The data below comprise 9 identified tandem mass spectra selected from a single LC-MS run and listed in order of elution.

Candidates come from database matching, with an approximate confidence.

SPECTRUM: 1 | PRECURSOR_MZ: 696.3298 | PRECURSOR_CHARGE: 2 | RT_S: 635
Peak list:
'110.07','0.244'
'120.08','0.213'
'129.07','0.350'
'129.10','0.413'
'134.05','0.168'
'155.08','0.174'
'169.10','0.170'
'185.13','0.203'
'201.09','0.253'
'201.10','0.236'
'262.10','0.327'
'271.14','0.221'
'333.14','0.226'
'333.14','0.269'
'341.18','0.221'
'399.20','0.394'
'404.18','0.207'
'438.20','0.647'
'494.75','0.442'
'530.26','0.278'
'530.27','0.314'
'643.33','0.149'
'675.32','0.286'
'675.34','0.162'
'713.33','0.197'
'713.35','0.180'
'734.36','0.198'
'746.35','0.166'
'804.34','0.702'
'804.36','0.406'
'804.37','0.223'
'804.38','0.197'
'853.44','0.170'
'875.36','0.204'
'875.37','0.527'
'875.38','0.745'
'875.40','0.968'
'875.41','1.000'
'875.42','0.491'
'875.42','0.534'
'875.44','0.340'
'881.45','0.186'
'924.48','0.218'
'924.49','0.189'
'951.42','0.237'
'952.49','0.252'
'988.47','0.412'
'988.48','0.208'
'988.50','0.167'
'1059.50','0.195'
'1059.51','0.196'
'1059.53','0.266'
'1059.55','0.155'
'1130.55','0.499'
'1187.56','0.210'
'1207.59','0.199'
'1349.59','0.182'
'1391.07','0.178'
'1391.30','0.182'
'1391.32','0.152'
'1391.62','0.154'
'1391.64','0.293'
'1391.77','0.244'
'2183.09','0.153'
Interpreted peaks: 134.05: y1 | 262.10: y3 | 333.14: y4 | 404.18: y5 | 675.32: b7 | 804.36: b8 | 875.40: b9 | 438.20: b9^2 | 988.48: b10 | 494.75: b10^2 | 1059.51: b11 | 530.26: b11^2 | 1130.55: b12 | 1187.56: b13 | 924.48: b10-CH4SO | 1391.64: precursor | 271.14: internal AAGA
Likeliest peptide: M[Oxidation]AKEGAAEALAAGAD
Reliability: 0.99
Protein's organism: Homo sapiens
Stretches of unproven order: M1-A7

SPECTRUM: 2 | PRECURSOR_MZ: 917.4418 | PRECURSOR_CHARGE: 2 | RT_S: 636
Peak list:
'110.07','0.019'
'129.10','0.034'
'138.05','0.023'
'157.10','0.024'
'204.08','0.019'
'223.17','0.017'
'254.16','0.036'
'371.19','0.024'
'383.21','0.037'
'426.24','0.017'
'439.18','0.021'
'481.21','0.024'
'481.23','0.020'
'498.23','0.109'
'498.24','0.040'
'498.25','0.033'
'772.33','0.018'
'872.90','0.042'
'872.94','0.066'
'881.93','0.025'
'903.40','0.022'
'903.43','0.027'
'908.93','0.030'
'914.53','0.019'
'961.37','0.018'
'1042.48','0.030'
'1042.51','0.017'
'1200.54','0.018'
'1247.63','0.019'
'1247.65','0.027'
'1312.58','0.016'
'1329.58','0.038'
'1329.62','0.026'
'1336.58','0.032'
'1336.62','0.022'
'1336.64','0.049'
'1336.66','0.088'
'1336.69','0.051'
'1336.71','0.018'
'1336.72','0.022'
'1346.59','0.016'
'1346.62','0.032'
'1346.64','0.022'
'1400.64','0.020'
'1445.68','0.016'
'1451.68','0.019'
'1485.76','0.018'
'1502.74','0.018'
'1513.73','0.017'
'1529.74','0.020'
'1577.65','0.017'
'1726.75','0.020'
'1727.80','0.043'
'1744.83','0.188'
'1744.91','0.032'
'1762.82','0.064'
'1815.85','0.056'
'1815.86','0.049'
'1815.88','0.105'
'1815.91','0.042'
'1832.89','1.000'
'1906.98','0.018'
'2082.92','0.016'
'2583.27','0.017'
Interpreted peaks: 1336.66: y13 | 1451.68: y14 | 254.16: b2 | 383.21: b3 | 498.23: b4 | 903.40: b8 | 1346.62: b12 | 1744.83: b16 | 872.90: b16^2 | 481.21: b4-NH3 | 772.33: b6-NH3 | 1042.48: b9-NH3 | 1200.54: b11-NH3 | 1329.58: b12-NH3 | 1400.64: b13-NH3 | 1513.73: b14-NH3 | 1727.80: b16-NH3 | 908.93: precursor-NH3^2 | 371.19: internal GEAI
Likeliest peptide: RPEDYQGGRTGEAIVDA
Reliability: 0.90
Protein's organism: Homo sapiens
Stretches of unproven order: R1-P2, Y5-G8, R9-E12, A13-D16

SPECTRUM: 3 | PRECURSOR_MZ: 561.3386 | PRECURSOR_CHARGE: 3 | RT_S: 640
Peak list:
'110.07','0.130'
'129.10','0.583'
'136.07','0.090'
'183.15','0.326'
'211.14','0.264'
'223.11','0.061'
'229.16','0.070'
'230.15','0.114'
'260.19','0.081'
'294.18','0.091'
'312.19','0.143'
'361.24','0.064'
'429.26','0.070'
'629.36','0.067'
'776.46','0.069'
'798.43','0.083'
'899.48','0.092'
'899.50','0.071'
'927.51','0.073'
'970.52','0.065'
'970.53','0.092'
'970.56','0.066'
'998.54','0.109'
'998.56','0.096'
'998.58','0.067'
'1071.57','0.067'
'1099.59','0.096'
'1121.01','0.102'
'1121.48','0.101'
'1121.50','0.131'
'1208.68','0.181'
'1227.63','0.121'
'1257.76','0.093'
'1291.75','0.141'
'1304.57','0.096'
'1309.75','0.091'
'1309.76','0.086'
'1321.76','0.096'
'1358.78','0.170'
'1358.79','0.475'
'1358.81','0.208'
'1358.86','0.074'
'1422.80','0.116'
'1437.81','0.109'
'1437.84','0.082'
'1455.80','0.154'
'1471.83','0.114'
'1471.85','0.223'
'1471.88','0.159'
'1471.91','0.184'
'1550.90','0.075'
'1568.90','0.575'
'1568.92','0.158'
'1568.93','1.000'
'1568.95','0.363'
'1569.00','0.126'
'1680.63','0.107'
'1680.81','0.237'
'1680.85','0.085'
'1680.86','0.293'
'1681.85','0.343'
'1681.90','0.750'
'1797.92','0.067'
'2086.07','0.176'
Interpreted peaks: 260.19: y2 | 361.24: y3 | 629.36: y12^2 | 1358.78: y13 | 1471.85: y14 | 1568.92: y15 | 211.14: b2 | 1321.76: b13 | 1422.80: b14 | 1550.90: b15 | 183.15: a2
Likeliest peptide: IPITVKDRAGQAATKL
Reliability: 0.90
Protein's organism: Homo sapiens
Stretches of unproven order: V5-A13

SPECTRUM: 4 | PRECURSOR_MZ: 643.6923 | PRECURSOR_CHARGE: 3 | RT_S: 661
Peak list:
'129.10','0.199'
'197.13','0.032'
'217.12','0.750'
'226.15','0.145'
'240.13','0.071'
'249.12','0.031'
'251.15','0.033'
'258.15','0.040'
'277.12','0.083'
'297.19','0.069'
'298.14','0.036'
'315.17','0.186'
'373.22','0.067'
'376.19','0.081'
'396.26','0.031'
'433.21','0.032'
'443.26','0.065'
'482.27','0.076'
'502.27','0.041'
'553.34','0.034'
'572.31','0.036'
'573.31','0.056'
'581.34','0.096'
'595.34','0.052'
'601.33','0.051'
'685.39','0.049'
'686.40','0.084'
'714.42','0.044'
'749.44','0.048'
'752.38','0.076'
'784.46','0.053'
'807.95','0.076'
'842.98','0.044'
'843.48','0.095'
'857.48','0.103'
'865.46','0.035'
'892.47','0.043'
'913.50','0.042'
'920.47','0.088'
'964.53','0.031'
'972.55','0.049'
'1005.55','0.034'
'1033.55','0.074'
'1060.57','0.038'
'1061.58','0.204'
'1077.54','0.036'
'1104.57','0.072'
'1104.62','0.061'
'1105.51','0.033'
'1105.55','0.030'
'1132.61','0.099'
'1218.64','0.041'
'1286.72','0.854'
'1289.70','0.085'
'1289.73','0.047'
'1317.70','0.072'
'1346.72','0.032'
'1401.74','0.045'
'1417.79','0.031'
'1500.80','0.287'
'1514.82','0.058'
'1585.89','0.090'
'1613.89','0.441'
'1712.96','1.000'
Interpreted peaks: 217.12: y2 | 197.13: b2 | 396.26: b4 | 581.34: b7 | 749.44: b9 | 1500.80: b16 | 1613.89: b17 | 1712.96: b18 | 1585.89: a17 | 240.13: internal APA | 297.19: internal PAK | 482.27: internal PAKGGA
Likeliest peptide: VPAKGGAPAPSRGPQELVPT
Reliability: 0.90
Protein's organism: Homo sapiens
Stretches of unproven order: V1-P2, A3-K4, G5-A7, P8-A9, P10-E16, P19-T20

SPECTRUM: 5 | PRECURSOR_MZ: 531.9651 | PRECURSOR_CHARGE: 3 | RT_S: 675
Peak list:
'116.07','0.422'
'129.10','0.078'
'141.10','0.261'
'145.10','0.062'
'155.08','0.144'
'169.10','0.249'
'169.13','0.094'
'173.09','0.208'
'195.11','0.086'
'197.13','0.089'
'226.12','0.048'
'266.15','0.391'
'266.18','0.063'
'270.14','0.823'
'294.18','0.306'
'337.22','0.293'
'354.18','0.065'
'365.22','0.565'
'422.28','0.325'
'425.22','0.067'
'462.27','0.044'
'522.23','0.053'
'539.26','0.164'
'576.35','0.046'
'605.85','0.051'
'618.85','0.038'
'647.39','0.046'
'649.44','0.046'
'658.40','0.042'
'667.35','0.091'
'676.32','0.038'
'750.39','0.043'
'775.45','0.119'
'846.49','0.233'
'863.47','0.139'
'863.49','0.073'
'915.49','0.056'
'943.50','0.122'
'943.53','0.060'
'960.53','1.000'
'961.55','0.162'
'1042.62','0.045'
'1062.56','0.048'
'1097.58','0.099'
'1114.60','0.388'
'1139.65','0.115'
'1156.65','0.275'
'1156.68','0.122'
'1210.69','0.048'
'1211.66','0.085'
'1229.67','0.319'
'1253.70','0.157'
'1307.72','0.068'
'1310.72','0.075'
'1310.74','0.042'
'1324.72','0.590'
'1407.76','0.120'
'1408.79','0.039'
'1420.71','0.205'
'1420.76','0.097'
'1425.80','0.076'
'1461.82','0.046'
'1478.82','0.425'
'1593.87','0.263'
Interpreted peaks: 116.07: y1 | 173.09: y2 | 270.14: y3 | 1229.67: y14 | 1425.80: y16 | 169.10: b2 | 266.15: b3 | 365.22: b4 | 462.27: b5 | 658.40: b7 | 1139.65: b13 | 1210.69: b14 | 605.85: b14^2 | 1324.72: b15 | 1478.82: b17 | 155.08: y2-H2O | 1307.72: b15-NH3 | 141.10: a2 | 337.22: a4 | 1593.87: precursor | 169.13: internal PV-CO | 195.11: internal PP | 197.13: internal PV | 226.12: internal PGA | 294.18: internal PPV | 354.18: internal AANP | 422.28: internal PPVK | 425.22: internal PGAGAA | 576.35: internal PPVKPG
Likeliest peptide: APPVPPVKPGAGAANPGP
Reliability: 0.99
Protein's organism: Homo sapiens
Stretches of unproven order: A1-P2, P6-V7, K8-A13

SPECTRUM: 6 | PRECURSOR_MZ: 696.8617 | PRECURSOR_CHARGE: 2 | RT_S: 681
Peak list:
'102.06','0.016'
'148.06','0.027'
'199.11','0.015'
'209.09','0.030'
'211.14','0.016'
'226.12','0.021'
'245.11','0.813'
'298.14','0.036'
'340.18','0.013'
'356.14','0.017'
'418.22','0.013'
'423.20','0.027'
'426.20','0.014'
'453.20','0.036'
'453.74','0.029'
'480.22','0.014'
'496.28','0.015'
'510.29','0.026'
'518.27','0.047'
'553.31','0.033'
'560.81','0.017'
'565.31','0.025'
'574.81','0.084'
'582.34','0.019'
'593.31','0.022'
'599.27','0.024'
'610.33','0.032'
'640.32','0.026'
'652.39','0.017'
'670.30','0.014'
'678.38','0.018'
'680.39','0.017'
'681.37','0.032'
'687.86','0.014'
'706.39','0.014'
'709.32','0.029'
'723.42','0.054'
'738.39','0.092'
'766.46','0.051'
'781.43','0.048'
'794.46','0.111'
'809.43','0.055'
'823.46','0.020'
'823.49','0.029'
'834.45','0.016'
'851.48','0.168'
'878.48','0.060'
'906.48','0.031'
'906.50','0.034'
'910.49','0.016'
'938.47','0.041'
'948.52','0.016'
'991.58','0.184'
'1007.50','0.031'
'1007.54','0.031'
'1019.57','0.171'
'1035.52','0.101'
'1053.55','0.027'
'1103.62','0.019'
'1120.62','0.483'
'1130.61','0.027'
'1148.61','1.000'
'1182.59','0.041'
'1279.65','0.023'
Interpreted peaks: 148.06: y1 | 245.11: y2 | 599.27: y6 | 670.30: y7 | 1053.55: y11 | 1182.59: y12 | 1279.65: y13 | 640.32: y13^2 | 211.14: b2 | 340.18: b3 | 553.31: b5 | 610.33: b6 | 723.42: b7 | 794.46: b8 | 851.48: b9 | 948.52: b10 | 1019.57: b11 | 510.29: b11^2 | 1148.61: b12 | 574.81: b12^2 | 356.14: y3-H2O | 1035.52: y11-H2O | 518.27: y11-H2O^2 | 593.31: b6-NH3 | 706.39: b7-NH3 | 834.45: b9-NH3 | 1130.61: b12-H2O | 582.34: a6 | 766.46: a8 | 823.49: a9 | 991.58: a11 | 1120.62: a12 | 687.86: precursor-H2O^2 | 226.12: internal AGP | 298.14: internal PAE | 102.06: imm E
Likeliest peptide: LPEGRGLAGPAEPE
Reliability: 0.99
Protein's organism: Homo sapiens
Stretches of unproven order: G4-R5

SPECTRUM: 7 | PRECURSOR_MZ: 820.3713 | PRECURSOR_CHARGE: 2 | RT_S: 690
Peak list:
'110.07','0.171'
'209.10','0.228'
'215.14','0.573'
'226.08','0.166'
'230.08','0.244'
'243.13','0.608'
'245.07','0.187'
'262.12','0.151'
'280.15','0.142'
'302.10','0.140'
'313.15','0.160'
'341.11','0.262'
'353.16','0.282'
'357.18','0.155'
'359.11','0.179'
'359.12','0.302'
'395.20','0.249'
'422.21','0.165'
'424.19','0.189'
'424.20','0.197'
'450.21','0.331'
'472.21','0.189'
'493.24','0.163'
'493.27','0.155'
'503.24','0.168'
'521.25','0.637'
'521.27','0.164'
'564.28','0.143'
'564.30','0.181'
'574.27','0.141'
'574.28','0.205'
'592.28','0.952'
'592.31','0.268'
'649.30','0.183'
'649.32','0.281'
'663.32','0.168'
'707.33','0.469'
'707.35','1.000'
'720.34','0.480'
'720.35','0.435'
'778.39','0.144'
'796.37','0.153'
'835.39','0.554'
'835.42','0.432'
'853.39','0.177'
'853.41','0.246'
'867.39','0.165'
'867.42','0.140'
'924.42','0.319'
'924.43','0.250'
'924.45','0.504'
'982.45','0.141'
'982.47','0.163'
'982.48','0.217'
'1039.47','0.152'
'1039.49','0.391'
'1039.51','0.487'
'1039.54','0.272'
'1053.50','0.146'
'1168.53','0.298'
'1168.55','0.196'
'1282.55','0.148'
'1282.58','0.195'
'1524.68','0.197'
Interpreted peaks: 395.20: y4 | 707.35: y8 | 778.39: y9 | 835.39: y10 | 982.47: y11 | 1039.49: y12 | 1168.55: y13 | 243.13: b2 | 357.18: b3 | 472.21: b4 | 1524.68: b16 | 521.25: y6-H2O | 592.28: y7-H2O | 215.14: a2 | 353.16: internal AGSH | 359.12: internal END | 450.21: internal PAGSH | 110.07: imm H
Likeliest peptide: IENDEGFGAPAGSHAAP
Reliability: 0.99
Protein's organism: Homo sapiens
Stretches of unproven order: I1-E2, P10-S13, H14-A16

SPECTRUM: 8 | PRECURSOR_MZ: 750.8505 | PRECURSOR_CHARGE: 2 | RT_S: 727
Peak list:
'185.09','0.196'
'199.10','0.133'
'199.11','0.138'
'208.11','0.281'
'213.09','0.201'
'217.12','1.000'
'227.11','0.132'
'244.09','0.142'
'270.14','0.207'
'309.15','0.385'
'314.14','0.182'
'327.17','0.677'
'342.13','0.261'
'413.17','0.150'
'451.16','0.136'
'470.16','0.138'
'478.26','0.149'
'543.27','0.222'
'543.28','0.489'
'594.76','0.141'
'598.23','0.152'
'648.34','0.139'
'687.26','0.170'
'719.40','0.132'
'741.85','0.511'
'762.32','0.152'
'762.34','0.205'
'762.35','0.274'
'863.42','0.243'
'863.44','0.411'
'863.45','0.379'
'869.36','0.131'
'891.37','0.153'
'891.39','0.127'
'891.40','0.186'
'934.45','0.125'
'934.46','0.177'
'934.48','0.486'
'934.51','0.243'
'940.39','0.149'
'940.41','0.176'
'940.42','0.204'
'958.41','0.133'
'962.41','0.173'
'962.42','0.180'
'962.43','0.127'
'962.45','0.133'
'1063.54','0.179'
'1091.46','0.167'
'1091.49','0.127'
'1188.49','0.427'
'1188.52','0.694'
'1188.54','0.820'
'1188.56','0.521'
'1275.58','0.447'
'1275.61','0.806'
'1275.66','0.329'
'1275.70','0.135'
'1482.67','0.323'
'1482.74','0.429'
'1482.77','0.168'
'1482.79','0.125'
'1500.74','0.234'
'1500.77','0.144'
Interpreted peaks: 217.12: y2 | 543.28: y5 | 244.09: b2 | 687.26: b7 | 958.41: b10 | 327.17: y3-H2O | 940.41: b10-H2O
Likeliest peptide: ENEDAGAASLPTQPT
Reliability: 0.90
Protein's organism: Homo sapiens
Stretches of unproven order: E1-N2, E3-A7, A8-L10, P11-Q13, P14-T15

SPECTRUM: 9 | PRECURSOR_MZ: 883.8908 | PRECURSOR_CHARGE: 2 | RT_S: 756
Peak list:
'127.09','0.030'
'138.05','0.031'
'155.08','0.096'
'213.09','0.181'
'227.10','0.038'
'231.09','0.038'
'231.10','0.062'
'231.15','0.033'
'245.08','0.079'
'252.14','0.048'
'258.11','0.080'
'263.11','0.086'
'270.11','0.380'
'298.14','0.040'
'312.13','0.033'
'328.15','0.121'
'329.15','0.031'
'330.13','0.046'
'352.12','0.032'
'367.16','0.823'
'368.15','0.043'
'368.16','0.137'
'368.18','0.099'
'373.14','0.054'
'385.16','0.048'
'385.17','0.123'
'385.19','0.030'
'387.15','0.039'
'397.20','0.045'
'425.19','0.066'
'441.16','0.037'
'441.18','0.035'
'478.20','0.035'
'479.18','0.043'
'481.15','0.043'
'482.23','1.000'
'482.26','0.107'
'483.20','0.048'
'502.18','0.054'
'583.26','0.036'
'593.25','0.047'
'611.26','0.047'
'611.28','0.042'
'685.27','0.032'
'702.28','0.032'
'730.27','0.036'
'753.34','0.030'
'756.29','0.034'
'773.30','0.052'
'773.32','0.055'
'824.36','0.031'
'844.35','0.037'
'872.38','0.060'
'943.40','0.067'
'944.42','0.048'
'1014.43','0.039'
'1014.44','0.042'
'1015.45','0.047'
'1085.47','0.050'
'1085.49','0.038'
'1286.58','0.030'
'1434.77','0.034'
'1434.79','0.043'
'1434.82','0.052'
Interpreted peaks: 231.10: y2 | 328.15: y3 | 385.17: y4 | 482.23: y5 | 611.26: y6 | 753.34: y8 | 824.36: y9 | 943.40: b9 | 1014.44: b10 | 1085.47: b11 | 213.09: y2-H2O | 367.16: y4-H2O | 593.25: y6-H2O | 127.09: internal PG-CO | 155.08: internal PG | 245.08: internal DE | 252.14: internal PGP | 258.11: internal EQ | 270.11: internal GPD | 298.14: internal AEP | 330.13: internal EEA | 502.18: internal DEQE | 1015.45: b10 13C
Likeliest peptide: VDEQEEAAAAAAEPGPDP
Reliability: 0.90
Protein's organism: Homo sapiens
Stretches of unproven order: V1-A9, D17-P18

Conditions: The sample was sourced from Homo sapiens. Conditions of this sample: run type: fraction series; strain: IHW09090; material: HLA-homozygous B lymphoblastoid cells; medium: RPMI with 15% fetal bovine serum and sodium pyruvate; extract: HLA-DQ-bound peptides (SPVL3 antibody affinity eluate); fraction: RP-HPLC fraction 18. There was no protease digestion in this experiment. Data were collected on TripleTOF 5600.